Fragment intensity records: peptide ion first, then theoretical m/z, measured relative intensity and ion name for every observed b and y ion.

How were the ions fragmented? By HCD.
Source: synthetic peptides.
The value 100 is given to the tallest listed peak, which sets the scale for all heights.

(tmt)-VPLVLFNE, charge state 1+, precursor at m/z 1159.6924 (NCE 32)
262.103 <6> <y2>
329.239 <100> <b1>
409.172 <4> <y3>
426.291 <8> <b2>
522.256 <3> <y4>
539.375 <40> <b3>
621.324 <1> <y5>
638.444 <65> <b4>
751.528 <40> <b5>
831.461 <18> <y7>
898.596 <15> <b6>
1012.639 <6> <b7>

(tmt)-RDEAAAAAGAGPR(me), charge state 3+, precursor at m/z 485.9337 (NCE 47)
172.108 <44> <y3++>
189.135 <63> <y1>
193.639 <16> <b1++>
251.153 <73> <b2++>
286.187 <13> <y2>
315.674 <100> <b3++>
343.209 <22> <y3>
351.193 <41> <b4++>
386.271 <15> <b1>
386.711 <49> <b5++>
414.246 <15> <y4>
422.230 <55> <b6++>
457.748 <36> <b7++>
471.267 <61> <y5>
493.267 <20> <b8++>
501.298 <14> <b2>
521.778 <31> <b9++>
542.305 <43> <y6>
630.341 <18> <b3>
701.378 <22> <b4>
772.415 <28> <b5>
843.452 <16> <b6>

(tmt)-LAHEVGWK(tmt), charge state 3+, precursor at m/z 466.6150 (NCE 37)
276.179 <77> <b3++>
340.700 <50> <b4++>
343.254 <18> <b1>
376.276 <45> <y1>
390.234 <4> <b5++>
414.291 <100> <b2>
418.745 <5> <b6++>
551.350 <46> <b3>
562.355 <20> <y2>
619.377 <74> <y3>
680.393 <13> <b4>
718.445 <21> <y4>
779.461 <1> <b5>
836.483 <3> <b6>
847.488 <4> <y5>

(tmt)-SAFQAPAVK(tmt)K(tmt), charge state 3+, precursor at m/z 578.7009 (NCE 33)
317.202 <17> <b1>
376.276 <33> <y1>
388.239 <17> <b2>
500.850 <100> <y5++>
535.308 <17> <b3>
536.368 <33> <y6++>
600.397 <17> <y7++>
663.366 <33> <b4>
673.932 <33> <y8++>
679.913 <17> <b9++>
709.450 <17> <y9++>
734.403 <33> <b5>
1000.692 <17> <y5>

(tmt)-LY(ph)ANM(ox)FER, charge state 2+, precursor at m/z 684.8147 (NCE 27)
175.119 <100> <y1>
304.162 <15> <y2>
343.254 <22> <b1>
451.230 <16> <y3>
586.284 <7> <b2>
598.265 <8> <y4>
657.321 <9> <b3>
771.364 <21> <b4>
783.345 <3> <y6>
918.399 <11> <b5>
1026.375 <6> <y7>
1065.468 <5> <b6>
1194.510 <15> <b7>

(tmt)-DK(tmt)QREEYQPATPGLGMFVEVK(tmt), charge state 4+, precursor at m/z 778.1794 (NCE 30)
345.197 <22> <b1>
376.276 <82> <y1>
475.344 <65> <y2>
512.612 <6> <b8+++>
544.963 <6> <b9+++>
568.642 <18> <b10+++>
602.325 <21> <b11+++>
604.387 <100> <y3>
622.854 <4> <b6++>
653.376 <16> <y10++>
653.683 <22> <b13+++>
691.377 <16> <b14+++>
702.455 <9> <b2>
703.455 <54> <y4>
710.385 <61> <b15+++>
754.065 <15> <b16+++>
768.415 <43> <b8++>
803.088 <8> <b17+++>
803.421 <11> <y19+++>
816.941 <24> <b9++>
850.524 <38> <y5>
852.459 <31> <b10++>
902.983 <90> <b11++>
980.020 <26> <b13++>
981.564 <7> <y6>
1036.562 <17> <b14++>
1038.586 <10> <y7>
1065.073 <87> <b15++>
1130.594 <53> <b16++>
1204.128 <18> <b17++>
1204.628 <19> <y19++>

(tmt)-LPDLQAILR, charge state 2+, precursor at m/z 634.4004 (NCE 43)
175.119 <100> <y1>
288.203 <15> <y2>
343.254 <94> <b1>
401.287 <7> <y3>
440.307 <2> <b2>
472.324 <11> <y4>
555.334 <75> <b3>
600.383 <6> <y5>
668.418 <24> <b4>
713.467 <78> <y6>
796.477 <21> <b5>
828.494 <7> <y7>
867.514 <23> <b6>
925.547 <54> <y8>
980.598 <3> <b7>

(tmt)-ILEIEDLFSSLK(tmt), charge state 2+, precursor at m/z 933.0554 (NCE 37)
343.254 <83> <b1>
376.276 <64> <y1>
456.338 <48> <b2>
489.360 <26> <y2>
576.392 <32> <y3>
585.381 <100> <b3>
663.424 <45> <y4>
698.465 <31> <b4>
810.492 <36> <y5>
827.508 <27> <b5>
923.576 <52> <y6>
942.535 <89> <b6>
1038.603 <26> <y7>
1055.619 <36> <b7>
1167.646 <30> <y8>
1202.687 <21> <b8>
1280.730 <24> <y9>
1289.719 <10> <b9>
1376.751 <4> <b10>
1409.773 <19> <y10>
1489.835 <3> <b11>
1522.857 <30> <y11>

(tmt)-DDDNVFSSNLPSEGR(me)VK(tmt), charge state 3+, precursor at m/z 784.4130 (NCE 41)
345.197 <23> <b1>
351.745 <21> <y4++>
376.276 <32> <y1>
460.224 <32> <b2>
475.344 <28> <y2>
508.309 <22> <y7++>
564.851 <6> <y8++>
575.251 <67> <b3>
665.388 <6> <y10++>
689.294 <100> <b4>
702.482 <11> <y4>
708.904 <6> <y11++>
782.438 <6> <y12++>
788.362 <77> <b5>
831.525 <3> <y5>
888.994 <3> <y14++>
918.557 <4> <y6>
935.431 <23> <b6>
1015.610 <56> <y7>
1022.463 <9> <b7>
1109.495 <7> <b8>
1128.694 <5> <y8>
1223.538 <15> <b9>
1242.737 <4> <y9>
1329.769 <5> <y10>
1336.622 <4> <b10>
1416.801 <11> <y11>
1563.869 <7> <y12>